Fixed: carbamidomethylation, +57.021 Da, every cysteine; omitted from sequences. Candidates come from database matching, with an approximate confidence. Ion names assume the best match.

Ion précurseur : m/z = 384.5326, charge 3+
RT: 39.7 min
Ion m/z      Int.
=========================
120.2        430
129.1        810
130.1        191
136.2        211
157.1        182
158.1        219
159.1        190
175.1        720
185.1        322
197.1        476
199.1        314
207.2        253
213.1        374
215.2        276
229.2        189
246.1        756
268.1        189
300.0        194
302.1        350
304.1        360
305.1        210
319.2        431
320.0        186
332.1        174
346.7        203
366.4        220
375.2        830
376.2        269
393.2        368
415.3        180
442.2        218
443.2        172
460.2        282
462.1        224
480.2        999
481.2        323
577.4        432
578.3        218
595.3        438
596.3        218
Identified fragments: y_4 at 480.2, y_3-H2O at 375.2, y_2 at 246.1, y_1 at 175.1, y_3++ at 197.1, y_5 at 595.3, Imm-F at 120.2, y_3 at 393.2, y_4 M+1 at 481.2, b_4 at 460.2, y_3-H2O M+1 at 376.2, b_4-H2O at 442.2, y_5 M+1 at 596.3, y_6++ at 346.7, y_1-H2O at 157.1
Candidate sequences:
1. KFPSPDSFAR (99%)
Chemical formula: C53H78N14O15
Calculated monoisotopic mass: 1150.5771 Da
Bond coverage: 6 of 9
Measured neutral mass: 1150.576 Da

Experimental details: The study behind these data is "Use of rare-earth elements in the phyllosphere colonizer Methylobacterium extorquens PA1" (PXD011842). The sample was obtained from Methylorubrum extorquens PA1. Recorded for this sample: strain: PA1; material: bacterial cells; setting: in planta (Arabidopsis thaliana phyllosphere). Digestion enzyme: trypsin. Acquired on Orbitrap Fusion with HCD. Expect fragment mass errors of up to 0.5 m/z.